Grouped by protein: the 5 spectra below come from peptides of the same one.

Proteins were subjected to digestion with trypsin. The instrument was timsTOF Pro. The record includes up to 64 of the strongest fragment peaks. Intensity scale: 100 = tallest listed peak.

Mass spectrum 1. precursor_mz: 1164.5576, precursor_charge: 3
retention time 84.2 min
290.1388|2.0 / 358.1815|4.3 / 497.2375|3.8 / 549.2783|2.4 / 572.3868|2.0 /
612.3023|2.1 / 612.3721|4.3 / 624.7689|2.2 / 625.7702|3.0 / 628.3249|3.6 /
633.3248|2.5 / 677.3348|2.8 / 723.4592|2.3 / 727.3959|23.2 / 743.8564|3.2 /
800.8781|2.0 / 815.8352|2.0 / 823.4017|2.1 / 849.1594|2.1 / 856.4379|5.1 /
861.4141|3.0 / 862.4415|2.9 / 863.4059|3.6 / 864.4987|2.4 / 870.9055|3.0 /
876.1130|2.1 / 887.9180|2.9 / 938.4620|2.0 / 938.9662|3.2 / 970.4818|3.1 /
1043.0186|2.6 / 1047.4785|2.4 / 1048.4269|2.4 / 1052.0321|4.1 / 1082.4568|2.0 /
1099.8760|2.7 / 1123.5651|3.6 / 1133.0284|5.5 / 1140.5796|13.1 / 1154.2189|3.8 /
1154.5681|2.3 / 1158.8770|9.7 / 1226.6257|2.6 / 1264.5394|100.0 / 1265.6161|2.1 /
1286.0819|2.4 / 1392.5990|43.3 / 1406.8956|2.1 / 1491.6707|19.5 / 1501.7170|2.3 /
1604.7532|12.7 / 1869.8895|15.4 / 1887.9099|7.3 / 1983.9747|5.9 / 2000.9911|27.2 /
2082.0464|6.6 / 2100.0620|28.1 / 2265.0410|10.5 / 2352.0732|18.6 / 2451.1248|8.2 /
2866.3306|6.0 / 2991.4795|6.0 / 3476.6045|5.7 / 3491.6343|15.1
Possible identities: {"EQVSALVENAVSGNSMGTLIVQPSGC[Carbamidomethyl]GEQNM[Oxidation]IR": "99%"}
Fragment assignments:
549.2783,y4
677.3348,y5
863.4059,y7
1264.5394,y11
1392.5990,y12
1491.6707,y13
1604.7532,y14
938.4620,y17 2+
1047.4785,y19 2+
2265.0410,y21
1133.0284,y21 2+
2352.0732,y22
2451.1248,y23
628.3249,b6
727.3959,b7
856.4379,b8
970.4818,b9
1140.5796,b11
1887.9099,b19
2000.9911,b20
2100.0620,b21
497.2375,b5-H2O
1123.5651,b11-NH3
1869.8895,b19-H2O
1983.9747,b20-NH3
2082.0464,b21-H2O
1158.8770,p-NH3 3+
3491.6343,p
938.9662,y17 2+ 13C

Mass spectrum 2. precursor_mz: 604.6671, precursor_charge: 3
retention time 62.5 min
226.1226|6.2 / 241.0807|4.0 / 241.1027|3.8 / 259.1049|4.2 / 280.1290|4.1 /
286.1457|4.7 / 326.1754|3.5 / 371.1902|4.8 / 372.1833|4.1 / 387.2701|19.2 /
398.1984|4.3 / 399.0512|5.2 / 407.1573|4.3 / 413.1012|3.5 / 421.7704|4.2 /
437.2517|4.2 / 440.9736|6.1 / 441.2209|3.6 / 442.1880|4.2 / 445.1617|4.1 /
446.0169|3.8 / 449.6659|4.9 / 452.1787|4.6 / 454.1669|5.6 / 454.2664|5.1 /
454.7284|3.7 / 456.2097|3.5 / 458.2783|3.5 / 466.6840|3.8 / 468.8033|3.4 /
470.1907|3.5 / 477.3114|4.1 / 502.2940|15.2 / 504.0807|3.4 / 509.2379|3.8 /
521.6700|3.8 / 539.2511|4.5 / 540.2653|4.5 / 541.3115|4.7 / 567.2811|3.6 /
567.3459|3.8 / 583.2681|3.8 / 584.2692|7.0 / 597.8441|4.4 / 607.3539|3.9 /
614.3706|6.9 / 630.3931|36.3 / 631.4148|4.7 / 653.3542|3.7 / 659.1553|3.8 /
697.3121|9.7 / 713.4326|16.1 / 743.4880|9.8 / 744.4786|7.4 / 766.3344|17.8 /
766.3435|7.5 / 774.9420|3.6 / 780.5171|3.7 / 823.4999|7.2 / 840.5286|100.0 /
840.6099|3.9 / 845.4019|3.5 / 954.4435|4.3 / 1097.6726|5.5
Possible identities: {"QEETLNSGIPIKDLVR": "99%"}
Fragment assignments:
387.2701,y3
502.2940,y4
630.3931,y5
743.4880,y6
840.5286,y7
477.3114,y8 2+
1097.6726,y10
713.4326,y13 2+
823.4999,y7-NH3
468.8033,y8-NH3 2+
597.8441,y11-NH3 2+
241.0807,b2-NH3
470.1907,b4-H2O
583.2681,b5-H2O
697.3121,b6-H2O
954.4435,b9-H2O
259.1049,NSG internal
454.2664,PIKD internal
567.3459,PIKDL internal

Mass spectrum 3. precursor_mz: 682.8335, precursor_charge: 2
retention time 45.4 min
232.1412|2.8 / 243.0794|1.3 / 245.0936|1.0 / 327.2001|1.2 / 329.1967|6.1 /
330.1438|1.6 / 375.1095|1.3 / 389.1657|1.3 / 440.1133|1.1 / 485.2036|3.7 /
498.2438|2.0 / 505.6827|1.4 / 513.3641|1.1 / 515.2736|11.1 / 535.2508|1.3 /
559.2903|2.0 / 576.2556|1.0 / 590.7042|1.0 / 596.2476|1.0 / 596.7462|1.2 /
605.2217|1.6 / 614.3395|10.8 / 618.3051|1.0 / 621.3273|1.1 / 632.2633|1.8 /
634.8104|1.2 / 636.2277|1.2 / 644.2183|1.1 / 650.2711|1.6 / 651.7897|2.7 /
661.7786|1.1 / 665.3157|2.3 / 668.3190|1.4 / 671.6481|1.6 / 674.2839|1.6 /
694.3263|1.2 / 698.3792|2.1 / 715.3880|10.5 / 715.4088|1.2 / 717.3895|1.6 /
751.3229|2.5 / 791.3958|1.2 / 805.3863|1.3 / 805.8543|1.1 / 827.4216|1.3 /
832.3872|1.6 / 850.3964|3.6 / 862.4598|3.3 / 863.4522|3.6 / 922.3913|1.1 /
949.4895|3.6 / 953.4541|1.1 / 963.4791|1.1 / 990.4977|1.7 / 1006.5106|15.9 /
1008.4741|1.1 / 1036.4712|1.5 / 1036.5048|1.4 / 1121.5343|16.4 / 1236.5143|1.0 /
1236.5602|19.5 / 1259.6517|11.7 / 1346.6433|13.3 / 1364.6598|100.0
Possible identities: {"KDDGSFTVWPGR": "99%"}
Fragment assignments:
232.1412,y2
329.1967,y3
515.2736,y4
614.3395,y5
715.3880,y6
862.4598,y7
949.4895,y8
1006.5106,y9
1121.5343,y10
1236.5602,y11
650.2711,b6
751.3229,b7
850.3964,b8
1036.4712,b9
498.2438,y4-NH3
485.2036,b5-H2O
632.2633,b6-H2O
832.3872,b8-H2O
1008.4741,a9
1364.6598,p

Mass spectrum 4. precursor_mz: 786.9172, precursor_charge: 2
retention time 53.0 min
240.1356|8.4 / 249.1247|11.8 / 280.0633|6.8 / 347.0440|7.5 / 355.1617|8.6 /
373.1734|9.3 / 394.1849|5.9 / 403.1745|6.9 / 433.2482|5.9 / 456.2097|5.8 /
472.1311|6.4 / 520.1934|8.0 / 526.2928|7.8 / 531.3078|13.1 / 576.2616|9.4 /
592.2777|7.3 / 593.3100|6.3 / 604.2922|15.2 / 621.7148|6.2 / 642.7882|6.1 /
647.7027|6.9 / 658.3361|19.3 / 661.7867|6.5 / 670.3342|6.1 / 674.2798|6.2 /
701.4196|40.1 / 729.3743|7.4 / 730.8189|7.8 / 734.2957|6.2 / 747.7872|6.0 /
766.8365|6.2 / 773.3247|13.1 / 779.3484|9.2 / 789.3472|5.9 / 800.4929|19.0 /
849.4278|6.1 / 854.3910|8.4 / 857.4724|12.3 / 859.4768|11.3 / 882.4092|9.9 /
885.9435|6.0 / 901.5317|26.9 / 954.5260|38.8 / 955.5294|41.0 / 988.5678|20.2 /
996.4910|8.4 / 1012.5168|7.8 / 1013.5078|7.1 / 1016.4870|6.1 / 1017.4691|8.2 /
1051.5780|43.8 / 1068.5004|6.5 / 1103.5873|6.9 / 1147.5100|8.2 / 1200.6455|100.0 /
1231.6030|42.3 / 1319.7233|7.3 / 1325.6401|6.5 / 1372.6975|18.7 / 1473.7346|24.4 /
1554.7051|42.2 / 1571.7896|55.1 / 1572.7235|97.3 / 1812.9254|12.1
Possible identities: {"VTGDPDSTVGLVAVDK": "90%"}
Fragment assignments:
531.3078,y5
701.4196,y7
800.4929,y8
901.5317,y9
988.5678,y10
1103.5873,y11
1200.6455,y12
658.3361,y13 2+
1372.6975,y14
1473.7346,y15
373.1734,b4
773.3247,b8
240.1356,b3-H2O
355.1617,b4-H2O
854.3910,b9-H2O

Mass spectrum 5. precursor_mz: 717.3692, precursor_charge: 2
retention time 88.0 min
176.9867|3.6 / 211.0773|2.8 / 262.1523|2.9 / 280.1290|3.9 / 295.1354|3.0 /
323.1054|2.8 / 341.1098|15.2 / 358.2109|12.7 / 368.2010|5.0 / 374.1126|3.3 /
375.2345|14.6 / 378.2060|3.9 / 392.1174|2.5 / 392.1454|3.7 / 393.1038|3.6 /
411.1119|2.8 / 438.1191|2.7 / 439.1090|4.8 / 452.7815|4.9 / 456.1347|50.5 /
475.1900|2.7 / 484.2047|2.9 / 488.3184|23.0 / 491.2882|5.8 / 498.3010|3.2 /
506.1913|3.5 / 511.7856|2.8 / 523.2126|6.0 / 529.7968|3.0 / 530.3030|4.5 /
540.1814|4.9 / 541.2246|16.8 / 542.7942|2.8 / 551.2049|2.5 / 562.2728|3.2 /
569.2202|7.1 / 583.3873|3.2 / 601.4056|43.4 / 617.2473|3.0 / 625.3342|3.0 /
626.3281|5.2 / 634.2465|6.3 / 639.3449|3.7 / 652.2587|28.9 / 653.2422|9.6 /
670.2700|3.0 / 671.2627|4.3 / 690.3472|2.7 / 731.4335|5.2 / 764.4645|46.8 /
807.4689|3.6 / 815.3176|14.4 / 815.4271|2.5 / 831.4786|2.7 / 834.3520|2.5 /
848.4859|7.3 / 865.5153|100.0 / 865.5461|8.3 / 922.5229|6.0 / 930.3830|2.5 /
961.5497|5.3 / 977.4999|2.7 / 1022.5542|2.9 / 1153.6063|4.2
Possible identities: {"[Gln->pyro-Glu]-QDNDITYLILSR": "99%"}
Fragment assignments:
262.1523,y2
375.2345,y3
488.3184,y4
601.4056,y5
764.4645,y6
865.5153,y7
341.1098,b3
456.1347,b4
569.2202,b5
670.2700,b6
358.2109,y3-NH3
583.3873,y5-H2O
848.4859,y7-NH3
438.1191,b4-H2O
439.1090,b4-NH3
551.2049,b5-H2O
652.2587,b6-H2O
653.2422,b6-NH3
815.3176,b7-H2O
541.2246,a5
491.2882,ITYL internal

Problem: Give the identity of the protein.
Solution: Complement C3-like (LOC116042833, A0A8C9WYS2, Sander lucioperca).